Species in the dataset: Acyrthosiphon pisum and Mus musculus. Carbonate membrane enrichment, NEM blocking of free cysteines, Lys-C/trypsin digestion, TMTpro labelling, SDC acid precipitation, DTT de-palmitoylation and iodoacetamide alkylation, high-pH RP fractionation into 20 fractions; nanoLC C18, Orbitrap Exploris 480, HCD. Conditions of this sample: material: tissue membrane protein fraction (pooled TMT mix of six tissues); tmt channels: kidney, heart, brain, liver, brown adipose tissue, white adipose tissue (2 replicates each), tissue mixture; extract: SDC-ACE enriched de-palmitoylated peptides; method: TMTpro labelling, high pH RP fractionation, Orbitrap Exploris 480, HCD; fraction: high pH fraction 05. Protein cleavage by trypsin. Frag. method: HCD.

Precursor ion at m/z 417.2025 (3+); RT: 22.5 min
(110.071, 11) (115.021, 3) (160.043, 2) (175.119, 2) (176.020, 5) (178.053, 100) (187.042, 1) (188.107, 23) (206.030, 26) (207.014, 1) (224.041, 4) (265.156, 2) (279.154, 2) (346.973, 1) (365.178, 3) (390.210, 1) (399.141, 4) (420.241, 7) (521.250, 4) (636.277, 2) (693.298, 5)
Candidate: [+304.2071]-DHGDMTNR (confident)
PTMs: a TMTpro tag on the N-terminus
Monoisotopic mass: 1248.5842 Da
Matched intensity: 18%
From protein: Pre-mRNA-processing-splicing factor 8 (Prpf8, Q99PV0)
Protein positions: 72-79
Order not fixed by the main ion series: T6-N7
Assignments: [(110.071, "H immonium"), (175.119, "y1"), (279.154, "b2²⁺"), (365.178, "b4²⁺"), (390.210, "y3"), (420.241, "b1"), (521.250, "y4"), (636.277, "y5"), (693.298, "y6")]